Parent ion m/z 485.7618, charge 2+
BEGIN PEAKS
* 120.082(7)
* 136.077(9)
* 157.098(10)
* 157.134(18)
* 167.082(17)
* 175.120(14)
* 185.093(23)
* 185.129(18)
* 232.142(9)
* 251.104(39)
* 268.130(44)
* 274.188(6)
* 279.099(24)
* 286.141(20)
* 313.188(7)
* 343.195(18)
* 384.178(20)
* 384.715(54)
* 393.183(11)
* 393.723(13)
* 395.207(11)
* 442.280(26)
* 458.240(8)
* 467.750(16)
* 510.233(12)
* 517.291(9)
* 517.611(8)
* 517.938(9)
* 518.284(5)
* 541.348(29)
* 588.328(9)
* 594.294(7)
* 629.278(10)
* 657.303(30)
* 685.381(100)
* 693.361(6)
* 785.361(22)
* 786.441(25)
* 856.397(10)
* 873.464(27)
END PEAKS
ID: PSTPAGWVR (0.99)
Elemental formula: C44H67N13O12
Precursor error: +6.0 ppm
Intensity explained: 48%
Cleavages seen: 7 of 8
Observed mass: 969.509 Da
Residues the ladder does not order: G6-W7
Labelled peaks: a2 157.10; b2-H2O 167.08; y1 175.12; b2 185.09; b3-H2O 268.13; y2 274.19; b3 286.14; y6 2+ 343.20; y7-H2O 2+ 384.72; y7 2+ 393.72; y4 517.29; y5 588.33; y6 685.38; y8 873.46

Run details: Species sampled: Homo sapiens. Fragmentation by HCD.